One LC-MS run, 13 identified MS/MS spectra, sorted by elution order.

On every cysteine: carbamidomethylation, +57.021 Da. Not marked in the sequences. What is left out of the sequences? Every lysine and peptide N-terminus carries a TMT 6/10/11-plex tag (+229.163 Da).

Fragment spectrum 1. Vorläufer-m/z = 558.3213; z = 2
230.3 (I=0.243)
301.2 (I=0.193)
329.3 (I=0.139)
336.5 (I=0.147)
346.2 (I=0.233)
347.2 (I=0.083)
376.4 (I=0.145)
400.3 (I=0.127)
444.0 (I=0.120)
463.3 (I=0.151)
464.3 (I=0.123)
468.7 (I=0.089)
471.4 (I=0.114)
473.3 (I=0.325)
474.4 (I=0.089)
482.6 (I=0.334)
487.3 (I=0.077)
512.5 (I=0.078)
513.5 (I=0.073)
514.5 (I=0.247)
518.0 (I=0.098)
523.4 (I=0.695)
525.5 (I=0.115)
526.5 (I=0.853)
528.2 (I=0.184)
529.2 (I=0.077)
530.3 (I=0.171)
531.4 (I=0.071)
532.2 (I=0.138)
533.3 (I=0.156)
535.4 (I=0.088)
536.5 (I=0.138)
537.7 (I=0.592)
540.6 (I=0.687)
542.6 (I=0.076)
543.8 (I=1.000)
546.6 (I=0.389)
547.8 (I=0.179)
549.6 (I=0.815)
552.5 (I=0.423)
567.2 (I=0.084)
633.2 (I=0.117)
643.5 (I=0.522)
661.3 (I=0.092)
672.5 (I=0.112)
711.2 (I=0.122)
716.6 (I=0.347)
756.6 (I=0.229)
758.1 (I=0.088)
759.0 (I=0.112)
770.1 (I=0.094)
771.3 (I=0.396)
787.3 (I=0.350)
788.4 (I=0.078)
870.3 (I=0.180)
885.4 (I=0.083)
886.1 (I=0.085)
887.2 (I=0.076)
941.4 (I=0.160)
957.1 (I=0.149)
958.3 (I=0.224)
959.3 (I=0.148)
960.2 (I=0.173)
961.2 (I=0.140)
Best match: VANELNAR
Chance of being right: 0.99
Other candidates: none
Error: -1.5 ppm
Residues the ladder does not order: N6-R8
Fragment ions: y4+ at 473.3, y6+ at 716.6, y7+ at 787.3, b1+ at 329.3, b2+ at 400.3, b3+ at 514.5, b4+ at 643.5, b5+ at 756.6, parent-H2O++ at 549.6, y4+ isotope at 474.4, y7+ isotope at 788.4

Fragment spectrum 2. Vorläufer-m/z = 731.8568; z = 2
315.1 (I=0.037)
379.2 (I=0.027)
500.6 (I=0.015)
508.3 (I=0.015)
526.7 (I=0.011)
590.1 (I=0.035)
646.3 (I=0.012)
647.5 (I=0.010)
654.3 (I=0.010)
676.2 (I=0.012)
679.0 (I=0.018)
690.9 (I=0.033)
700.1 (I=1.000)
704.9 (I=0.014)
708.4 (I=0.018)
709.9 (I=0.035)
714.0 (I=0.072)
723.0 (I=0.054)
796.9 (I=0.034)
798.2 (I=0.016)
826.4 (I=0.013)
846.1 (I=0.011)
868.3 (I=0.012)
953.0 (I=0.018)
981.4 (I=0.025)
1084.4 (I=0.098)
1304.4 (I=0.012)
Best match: SYSSTLTDM[Oxidation]GR
Chance of being right: 0.90
Other candidates: none
Error: +1.2 ppm
Residues the ladder does not order: S1-D8, M9-R11
Fragment ions: y3+ at 379.2, b8+ at 1084.4, parent-H2O++ at 723.0

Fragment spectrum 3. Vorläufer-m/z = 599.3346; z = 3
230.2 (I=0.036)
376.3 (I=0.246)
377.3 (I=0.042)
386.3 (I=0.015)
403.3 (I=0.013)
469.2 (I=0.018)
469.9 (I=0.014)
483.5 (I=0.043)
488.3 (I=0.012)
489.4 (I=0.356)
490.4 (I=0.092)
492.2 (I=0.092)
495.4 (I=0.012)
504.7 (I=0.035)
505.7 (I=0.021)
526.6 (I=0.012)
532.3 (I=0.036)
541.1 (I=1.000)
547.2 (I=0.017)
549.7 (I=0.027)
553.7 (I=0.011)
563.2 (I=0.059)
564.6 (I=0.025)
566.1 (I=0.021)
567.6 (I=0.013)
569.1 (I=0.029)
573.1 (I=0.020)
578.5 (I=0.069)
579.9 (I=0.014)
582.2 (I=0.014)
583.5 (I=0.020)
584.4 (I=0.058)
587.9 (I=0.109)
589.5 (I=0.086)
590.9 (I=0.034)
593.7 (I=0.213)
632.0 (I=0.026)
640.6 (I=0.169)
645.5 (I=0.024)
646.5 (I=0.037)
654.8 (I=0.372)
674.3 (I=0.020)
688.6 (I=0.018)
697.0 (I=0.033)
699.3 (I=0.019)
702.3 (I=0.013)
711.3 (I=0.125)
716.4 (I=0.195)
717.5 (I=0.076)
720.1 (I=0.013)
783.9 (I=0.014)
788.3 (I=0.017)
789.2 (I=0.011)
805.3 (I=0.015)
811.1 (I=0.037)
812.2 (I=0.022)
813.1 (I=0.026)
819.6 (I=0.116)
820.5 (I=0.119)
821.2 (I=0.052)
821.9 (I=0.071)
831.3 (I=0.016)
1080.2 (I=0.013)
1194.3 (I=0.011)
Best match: RFASGGCDNLIK
Chance of being right: 0.99
Other candidates: none
Error: +0.2 ppm
Residues the ladder does not order: R1-C7, N9-L10
Fragment ions: y1+ at 376.3, y2+ at 489.4, y4+ at 716.4, b7++ at 483.5, b8++ at 541.1, b10++ at 654.8, b11++ at 711.3, y3-H2O+ at 584.4, y9-H2O++ at 587.9, y11-H2O++ at 697.0, b10-H2O++ at 645.5, parent-H2O+++ at 593.7, y1+ isotope at 377.3, y2+ isotope at 490.4, y4+ isotope at 717.5

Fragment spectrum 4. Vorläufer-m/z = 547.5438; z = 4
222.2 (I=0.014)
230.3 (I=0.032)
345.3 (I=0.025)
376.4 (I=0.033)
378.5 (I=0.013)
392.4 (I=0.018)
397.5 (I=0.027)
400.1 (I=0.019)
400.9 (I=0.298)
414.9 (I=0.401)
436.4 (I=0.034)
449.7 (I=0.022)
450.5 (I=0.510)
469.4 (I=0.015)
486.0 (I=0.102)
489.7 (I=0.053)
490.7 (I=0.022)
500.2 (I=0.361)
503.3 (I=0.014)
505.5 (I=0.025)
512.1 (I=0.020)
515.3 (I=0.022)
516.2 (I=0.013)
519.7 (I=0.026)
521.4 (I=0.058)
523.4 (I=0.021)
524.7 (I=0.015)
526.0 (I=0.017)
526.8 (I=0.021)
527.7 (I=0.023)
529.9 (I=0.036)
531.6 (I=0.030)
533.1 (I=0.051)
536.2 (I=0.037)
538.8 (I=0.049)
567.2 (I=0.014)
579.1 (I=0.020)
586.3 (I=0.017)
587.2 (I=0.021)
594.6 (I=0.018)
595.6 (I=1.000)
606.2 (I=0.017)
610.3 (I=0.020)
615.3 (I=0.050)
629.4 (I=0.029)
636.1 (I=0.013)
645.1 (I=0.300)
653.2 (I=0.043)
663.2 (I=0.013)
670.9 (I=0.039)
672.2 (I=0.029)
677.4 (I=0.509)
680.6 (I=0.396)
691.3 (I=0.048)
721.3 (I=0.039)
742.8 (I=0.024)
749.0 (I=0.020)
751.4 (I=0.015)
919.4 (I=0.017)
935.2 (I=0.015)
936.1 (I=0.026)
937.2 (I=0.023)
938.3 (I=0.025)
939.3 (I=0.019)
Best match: DCWHAVPSQRPTFK
Chance of being right: 0.99
Other candidates: none
Error: +0.0 ppm
Residues the ladder does not order: C2-W3, P7-R10, P11-T12
Fragment ions: y1+ at 376.4, y2+ at 523.4, y4+ at 721.3, y8++ at 595.6, y9++ at 645.1, y10++ at 680.6, y11++ at 749.0, b1+ at 345.3, b3+ at 691.3, b4++ at 414.9, b5++ at 450.5

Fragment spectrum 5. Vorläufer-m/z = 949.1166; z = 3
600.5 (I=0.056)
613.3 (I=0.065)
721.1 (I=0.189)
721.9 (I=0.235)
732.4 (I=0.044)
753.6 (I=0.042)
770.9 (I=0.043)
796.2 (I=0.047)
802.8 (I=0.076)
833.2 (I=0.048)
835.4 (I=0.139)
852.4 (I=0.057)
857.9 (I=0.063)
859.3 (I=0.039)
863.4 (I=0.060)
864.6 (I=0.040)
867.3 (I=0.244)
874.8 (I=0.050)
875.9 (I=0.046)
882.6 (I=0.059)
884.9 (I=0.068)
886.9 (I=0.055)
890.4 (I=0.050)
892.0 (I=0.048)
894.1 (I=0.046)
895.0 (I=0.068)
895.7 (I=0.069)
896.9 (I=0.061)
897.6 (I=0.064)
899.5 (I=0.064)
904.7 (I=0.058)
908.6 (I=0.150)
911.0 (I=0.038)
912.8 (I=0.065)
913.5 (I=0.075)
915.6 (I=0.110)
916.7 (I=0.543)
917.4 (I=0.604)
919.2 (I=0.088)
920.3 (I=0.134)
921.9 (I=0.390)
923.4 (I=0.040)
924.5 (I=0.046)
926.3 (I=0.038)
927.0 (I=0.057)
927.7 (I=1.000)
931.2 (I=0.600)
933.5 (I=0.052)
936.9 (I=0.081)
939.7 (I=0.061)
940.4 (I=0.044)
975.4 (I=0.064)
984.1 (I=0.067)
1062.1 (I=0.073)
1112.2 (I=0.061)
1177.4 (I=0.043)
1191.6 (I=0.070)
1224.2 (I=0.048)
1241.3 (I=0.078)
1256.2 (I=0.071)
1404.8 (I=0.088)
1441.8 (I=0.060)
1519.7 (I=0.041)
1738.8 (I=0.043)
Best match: VRDGLPLSASTDYEQSTGM[Oxidation]QECR
Chance of being right: 0.99
Other candidates: none
Error: +2.1 ppm
Residues the ladder does not order: V1-L7, S8-S10, T11-D12, S16-T17, G18-Q20, C22-R23
Fragment ions: y6+ at 796.2, y8+ at 984.1, y9+ at 1112.2, y10+ at 1241.3, y16++ at 933.5, b10++ at 613.3, b12+ at 1441.8, b12++ at 721.9, b13++ at 802.8, b15++ at 931.2, b20++ at 1191.6, b21++ at 1256.2, b6+ or b14++ at 867.3

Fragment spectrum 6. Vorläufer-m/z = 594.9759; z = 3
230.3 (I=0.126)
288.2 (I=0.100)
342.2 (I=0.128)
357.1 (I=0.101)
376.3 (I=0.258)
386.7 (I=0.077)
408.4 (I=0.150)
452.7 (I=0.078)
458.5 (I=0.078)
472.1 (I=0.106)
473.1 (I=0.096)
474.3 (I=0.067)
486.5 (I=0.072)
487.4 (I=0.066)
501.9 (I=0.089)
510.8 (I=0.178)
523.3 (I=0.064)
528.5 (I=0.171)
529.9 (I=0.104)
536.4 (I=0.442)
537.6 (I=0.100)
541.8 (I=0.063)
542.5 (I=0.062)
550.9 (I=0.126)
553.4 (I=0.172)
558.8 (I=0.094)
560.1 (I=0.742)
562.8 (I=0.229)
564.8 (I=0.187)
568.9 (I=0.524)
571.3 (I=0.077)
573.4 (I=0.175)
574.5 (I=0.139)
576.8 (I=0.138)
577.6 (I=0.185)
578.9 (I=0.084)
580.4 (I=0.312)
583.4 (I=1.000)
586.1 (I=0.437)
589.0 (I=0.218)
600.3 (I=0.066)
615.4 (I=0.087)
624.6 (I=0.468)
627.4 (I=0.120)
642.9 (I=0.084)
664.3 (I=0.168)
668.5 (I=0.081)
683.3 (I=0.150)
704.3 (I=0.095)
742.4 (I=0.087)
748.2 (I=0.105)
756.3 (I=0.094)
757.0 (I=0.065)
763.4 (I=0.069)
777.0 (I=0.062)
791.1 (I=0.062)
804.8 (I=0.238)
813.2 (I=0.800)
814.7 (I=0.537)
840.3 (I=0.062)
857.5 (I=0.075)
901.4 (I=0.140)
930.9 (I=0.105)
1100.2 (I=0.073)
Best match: AVQVDDDQFCK
Chance of being right: 0.90
Other candidates: none
Error: +2.0 ppm
Residues the ladder does not order: A1-Q3, D7-Q8
Fragment ions: y1+ at 376.3, y2+ at 536.4, y3+ at 683.3, y3++ at 342.2, b3+ at 528.5, b4+ at 627.4, b5+ at 742.4, b6+ at 857.5, b8++ at 550.9, b9++ at 624.6, b10++ at 704.3, b8-H2O++ at 541.8, b9-H2O++ at 615.4

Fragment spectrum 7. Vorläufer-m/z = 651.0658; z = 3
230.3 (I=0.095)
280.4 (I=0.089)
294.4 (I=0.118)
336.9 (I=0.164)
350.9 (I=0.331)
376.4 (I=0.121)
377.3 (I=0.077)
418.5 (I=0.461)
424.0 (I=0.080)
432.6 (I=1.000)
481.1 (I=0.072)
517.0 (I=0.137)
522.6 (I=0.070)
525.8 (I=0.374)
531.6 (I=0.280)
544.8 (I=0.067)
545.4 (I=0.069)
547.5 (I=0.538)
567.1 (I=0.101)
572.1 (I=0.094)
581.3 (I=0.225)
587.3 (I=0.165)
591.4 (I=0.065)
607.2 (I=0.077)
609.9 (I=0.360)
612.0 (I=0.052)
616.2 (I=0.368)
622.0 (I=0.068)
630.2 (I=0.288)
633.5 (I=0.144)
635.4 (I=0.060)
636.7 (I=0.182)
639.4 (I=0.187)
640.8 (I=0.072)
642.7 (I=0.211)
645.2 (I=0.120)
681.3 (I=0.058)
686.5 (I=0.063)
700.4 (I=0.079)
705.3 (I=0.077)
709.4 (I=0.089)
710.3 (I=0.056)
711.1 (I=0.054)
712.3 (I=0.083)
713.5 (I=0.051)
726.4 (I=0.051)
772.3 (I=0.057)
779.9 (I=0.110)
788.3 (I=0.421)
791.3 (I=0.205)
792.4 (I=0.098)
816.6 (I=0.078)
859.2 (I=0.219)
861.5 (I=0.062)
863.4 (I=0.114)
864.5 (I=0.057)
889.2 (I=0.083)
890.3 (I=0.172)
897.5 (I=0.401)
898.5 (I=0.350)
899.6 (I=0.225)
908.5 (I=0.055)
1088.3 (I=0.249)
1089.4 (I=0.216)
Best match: KLYPTVGKPSSS
Chance of being right: 0.99
Other candidates: none
Error: -0.1 ppm
Residues the ladder does not order: P4-T5, P9-S11
Fragment ions: y6+ at 791.3, y7+ at 890.3, y9+ at 1088.3, y9++ at 544.8, b1+ at 587.3, b1++ at 294.4, b2+ at 700.4, b2++ at 350.9, b3+ at 863.4, b3++ at 432.6, b7++ at 609.9, b8++ at 788.3, b8+++ at 525.8, b11+++ at 616.2, parent-H2O+++ at 645.2, y6+ isotope at 792.4, b3+ isotope at 864.5, y9+ isotope at 1089.4

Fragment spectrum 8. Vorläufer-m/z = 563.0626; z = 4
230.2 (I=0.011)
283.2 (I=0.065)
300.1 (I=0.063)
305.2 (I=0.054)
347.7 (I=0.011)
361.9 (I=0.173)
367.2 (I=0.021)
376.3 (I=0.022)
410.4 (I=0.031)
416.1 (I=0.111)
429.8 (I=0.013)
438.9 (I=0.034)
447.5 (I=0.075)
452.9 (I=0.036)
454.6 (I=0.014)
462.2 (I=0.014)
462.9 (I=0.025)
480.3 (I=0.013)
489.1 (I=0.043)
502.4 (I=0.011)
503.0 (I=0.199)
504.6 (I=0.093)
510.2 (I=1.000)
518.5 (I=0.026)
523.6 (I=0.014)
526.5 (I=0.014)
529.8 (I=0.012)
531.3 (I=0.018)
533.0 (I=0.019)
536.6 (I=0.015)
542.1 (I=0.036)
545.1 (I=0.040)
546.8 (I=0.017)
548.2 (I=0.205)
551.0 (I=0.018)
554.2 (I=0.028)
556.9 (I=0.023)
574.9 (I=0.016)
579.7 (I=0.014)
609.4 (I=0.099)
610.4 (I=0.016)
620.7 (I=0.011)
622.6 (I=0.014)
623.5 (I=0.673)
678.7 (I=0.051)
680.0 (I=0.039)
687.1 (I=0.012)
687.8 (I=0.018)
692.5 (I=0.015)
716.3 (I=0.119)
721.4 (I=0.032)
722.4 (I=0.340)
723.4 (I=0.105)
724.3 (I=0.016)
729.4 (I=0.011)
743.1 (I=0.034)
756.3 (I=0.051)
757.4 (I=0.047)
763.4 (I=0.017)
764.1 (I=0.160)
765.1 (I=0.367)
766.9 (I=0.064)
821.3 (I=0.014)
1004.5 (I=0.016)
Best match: HLELPGQPLNNYHMK
Chance of being right: 0.99
Other candidates: none
Error: +0.9 ppm
Residues the ladder does not order: L2-E3, P8-L9, N10-M14
Fragment ions: y1+ at 376.3, y6++ at 518.5, y8++ at 623.5, y8+++ at 416.1, y10++ at 716.3, y11++ at 764.1, y11+++ at 510.2, b1+ at 367.2, b3+ at 609.4, b3++ at 305.2, b4++ at 361.9, b6++ at 438.9, b7++ at 503.0, b4+ or b11++ at 722.4, b3+ isotope at 610.4

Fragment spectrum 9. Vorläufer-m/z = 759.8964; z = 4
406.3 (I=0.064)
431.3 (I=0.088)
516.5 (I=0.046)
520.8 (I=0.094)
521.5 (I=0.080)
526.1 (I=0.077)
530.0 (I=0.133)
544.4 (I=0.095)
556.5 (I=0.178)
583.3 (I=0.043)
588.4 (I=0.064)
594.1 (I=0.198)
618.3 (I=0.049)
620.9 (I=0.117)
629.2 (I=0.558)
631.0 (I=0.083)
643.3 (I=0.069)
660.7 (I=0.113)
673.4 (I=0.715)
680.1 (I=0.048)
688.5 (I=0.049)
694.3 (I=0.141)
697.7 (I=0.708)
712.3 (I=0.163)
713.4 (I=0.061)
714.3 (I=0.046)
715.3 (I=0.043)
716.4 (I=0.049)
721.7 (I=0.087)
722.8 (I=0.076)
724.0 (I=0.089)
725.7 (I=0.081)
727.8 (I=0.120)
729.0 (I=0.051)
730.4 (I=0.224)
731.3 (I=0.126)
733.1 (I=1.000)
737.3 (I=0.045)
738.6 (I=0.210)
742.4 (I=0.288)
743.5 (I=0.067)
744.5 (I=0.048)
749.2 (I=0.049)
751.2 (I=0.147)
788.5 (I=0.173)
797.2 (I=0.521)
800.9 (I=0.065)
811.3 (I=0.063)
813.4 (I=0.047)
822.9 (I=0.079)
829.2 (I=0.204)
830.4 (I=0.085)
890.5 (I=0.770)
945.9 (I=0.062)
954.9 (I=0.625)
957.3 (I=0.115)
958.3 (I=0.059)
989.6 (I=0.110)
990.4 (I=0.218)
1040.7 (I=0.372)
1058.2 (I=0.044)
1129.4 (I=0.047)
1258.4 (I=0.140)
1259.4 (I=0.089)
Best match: SYYSVQTAEWQAHPLYGSRPTLPR
Chance of being right: 0.99
Other candidates: none
Error: +3.6 ppm
Residues the ladder does not order: S1-Y3, P14-R19, P20-R24
Fragment ions: y5+ at 583.3, y11++ at 629.2, y12++ at 697.7, y13++ at 733.1, y14++ at 797.2, y17++ at 990.4, y18++ at 1040.7, b3+ at 643.3, b4+ at 730.4, b5+ at 829.2, b6+ at 957.3, b7+ at 1058.2, b8+ at 1129.4, b9+ at 1258.4, b4-H2O+ at 712.3, b5-H2O+ at 811.3, y16++ or b23+++ at 954.9, b4-H2O+ isotope at 713.4, b4+ isotope at 731.3, b5+ isotope at 830.4, b6+ isotope at 958.3, b9+ isotope at 1259.4

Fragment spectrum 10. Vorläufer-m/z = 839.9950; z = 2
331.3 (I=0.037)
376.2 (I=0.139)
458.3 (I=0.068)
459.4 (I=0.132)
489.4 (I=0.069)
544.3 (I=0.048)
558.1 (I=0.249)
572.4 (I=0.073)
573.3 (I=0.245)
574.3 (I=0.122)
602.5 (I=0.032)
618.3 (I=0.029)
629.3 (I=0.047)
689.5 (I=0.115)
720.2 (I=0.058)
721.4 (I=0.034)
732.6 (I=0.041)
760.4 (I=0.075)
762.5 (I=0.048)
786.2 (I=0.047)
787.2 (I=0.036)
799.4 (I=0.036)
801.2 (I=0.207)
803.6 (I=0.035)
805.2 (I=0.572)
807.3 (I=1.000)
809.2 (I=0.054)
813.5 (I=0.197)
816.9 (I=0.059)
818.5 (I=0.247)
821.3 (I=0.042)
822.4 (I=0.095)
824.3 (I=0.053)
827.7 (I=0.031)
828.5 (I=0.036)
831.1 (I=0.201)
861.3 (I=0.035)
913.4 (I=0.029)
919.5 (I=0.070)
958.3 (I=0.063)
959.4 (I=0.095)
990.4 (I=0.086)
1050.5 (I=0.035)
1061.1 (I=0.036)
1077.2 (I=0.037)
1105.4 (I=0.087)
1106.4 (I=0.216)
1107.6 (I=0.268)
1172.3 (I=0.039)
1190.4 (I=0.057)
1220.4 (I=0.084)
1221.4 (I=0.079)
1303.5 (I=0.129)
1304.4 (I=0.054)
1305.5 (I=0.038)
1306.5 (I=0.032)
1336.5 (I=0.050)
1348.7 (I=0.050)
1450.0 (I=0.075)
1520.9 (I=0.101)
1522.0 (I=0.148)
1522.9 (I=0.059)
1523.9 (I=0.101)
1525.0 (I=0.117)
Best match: TQIGMTESLLK
Chance of being right: 0.99
Other candidates: none
Error: +0.8 ppm
Residues the ladder does not order: none
Fragment ions: y1+ at 376.2, y2+ at 489.4, y3+ at 602.5, y4+ at 689.5, y5+ at 818.5, y6+ at 919.5, y7+ at 1050.5, y8+ at 1107.6, y9+ at 1220.4, y10+ at 1348.7, b1+ at 331.3, b2+ at 459.4, b3+ at 572.4, b4+ at 629.3, b5+ at 760.4, b6+ at 861.3, b7+ at 990.4, b10+ at 1303.5, a3+ at 544.3, parent-H2O++ at 831.1, y9+ isotope at 1221.4, b10+ isotope at 1304.4

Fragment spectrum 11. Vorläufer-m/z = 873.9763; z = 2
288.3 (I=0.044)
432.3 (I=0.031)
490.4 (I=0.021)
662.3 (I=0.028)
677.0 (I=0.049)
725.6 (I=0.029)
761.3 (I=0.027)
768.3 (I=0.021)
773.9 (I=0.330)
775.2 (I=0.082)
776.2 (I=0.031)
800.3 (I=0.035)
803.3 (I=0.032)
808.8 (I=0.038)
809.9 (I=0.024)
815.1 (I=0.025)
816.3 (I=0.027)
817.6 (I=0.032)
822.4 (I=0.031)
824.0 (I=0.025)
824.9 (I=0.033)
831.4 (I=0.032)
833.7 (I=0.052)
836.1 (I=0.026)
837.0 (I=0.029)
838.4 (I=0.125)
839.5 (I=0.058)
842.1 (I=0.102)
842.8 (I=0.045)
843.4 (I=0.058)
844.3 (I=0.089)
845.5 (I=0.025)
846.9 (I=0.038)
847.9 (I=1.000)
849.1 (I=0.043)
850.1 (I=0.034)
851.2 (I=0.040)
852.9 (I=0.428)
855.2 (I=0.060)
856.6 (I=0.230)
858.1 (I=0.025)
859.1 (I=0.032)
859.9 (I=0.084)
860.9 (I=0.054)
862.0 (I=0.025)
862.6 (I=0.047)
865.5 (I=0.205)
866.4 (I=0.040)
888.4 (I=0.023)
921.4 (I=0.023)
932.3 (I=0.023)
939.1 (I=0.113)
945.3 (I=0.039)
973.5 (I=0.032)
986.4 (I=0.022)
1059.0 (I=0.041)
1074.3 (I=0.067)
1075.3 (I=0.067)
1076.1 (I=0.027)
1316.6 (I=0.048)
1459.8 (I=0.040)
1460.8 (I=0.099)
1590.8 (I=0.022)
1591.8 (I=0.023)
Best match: SDTELLGLSAQDLR
Chance of being right: 0.90
Other candidates: none
Error: +1.0 ppm
Residues the ladder does not order: S1-D2, T3-E4, G7-D12, L13-R14
Fragment ions: y2+ at 288.3, b2+ at 432.3, b4+ at 662.3, b5+ at 775.2, b6+ at 888.4, b12+ at 1459.8, b5+ isotope at 776.2

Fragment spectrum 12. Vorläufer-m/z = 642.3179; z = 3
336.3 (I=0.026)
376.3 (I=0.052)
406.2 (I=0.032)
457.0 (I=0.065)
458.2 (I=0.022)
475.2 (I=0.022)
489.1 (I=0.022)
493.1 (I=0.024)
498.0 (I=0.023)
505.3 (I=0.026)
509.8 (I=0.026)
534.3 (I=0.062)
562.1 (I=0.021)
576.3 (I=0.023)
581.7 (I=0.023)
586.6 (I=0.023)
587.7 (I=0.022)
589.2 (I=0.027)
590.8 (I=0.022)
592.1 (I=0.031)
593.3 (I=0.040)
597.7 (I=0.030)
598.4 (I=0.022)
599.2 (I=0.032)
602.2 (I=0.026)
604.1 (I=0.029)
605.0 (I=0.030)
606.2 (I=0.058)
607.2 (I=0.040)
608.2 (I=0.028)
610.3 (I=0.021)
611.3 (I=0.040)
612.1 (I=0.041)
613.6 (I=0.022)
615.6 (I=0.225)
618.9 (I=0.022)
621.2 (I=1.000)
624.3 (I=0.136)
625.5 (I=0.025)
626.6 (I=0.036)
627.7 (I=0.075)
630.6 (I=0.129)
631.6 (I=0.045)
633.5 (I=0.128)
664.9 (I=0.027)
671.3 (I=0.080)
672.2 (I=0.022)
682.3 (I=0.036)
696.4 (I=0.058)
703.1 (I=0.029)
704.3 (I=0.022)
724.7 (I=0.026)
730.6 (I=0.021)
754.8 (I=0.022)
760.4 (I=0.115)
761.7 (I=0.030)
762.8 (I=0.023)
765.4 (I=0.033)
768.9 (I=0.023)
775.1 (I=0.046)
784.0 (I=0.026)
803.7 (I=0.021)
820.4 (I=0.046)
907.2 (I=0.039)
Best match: CLGSLFSM[Oxidation]LHQACR
Chance of being right: 0.99
Other candidates: none
Error: -0.1 ppm
Residues the ladder does not order: C1-L9, A12-R14
Fragment ions: y3+ at 406.2, y4+ at 534.3, y5+ at 671.3, b5+ or b11++ at 760.4, y5+ isotope at 672.2

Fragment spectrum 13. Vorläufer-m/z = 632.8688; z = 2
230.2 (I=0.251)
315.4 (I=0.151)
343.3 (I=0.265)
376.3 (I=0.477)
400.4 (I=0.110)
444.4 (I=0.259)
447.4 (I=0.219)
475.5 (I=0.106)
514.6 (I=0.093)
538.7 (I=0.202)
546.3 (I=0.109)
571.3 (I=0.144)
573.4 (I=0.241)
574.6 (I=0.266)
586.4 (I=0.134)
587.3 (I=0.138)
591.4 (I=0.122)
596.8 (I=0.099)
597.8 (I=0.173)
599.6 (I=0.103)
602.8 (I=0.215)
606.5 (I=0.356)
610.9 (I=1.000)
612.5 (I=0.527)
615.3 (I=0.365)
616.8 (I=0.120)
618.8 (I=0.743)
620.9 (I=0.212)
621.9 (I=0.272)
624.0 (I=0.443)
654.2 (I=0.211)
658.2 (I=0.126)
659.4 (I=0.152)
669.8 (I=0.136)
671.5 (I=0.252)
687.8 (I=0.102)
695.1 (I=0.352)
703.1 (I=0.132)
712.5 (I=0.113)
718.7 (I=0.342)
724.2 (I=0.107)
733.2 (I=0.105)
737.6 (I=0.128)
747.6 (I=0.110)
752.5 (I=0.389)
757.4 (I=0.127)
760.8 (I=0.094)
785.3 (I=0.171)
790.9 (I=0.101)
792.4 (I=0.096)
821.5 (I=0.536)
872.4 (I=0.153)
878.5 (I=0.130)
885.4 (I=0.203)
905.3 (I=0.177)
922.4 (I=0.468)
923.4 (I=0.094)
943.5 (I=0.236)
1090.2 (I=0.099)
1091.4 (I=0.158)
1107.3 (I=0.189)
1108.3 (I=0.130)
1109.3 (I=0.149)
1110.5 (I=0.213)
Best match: ITPLMSAFR
Chance of being right: 0.95
Other candidates: none
Error: +1.4 ppm
Residues the ladder does not order: F8-R9
Fragment ions: y6+ at 724.2, y7+ at 821.5, y8+ at 922.4, b1+ at 343.3, b2+ at 444.4, b4+ at 654.2, b5+ at 785.3, b6+ at 872.4, b7+ at 943.5, a1+ at 315.4, parent-H2O++ at 624.0, y8+ isotope at 923.4

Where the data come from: The sample under study is from Homo sapiens. Sample conditions: run type: fraction series; material: hiPSC-derived pancreatic endocrine cells and adult pancreatic islets (mixed in TMT pool); extract: basic pH reversed-phase peptide fraction. Protein digestion was performed with trypsin. Mass spectrometer Orbitrap Fusion, fragmentation CID. MS2 resolution: low (0.5 m/z tolerance).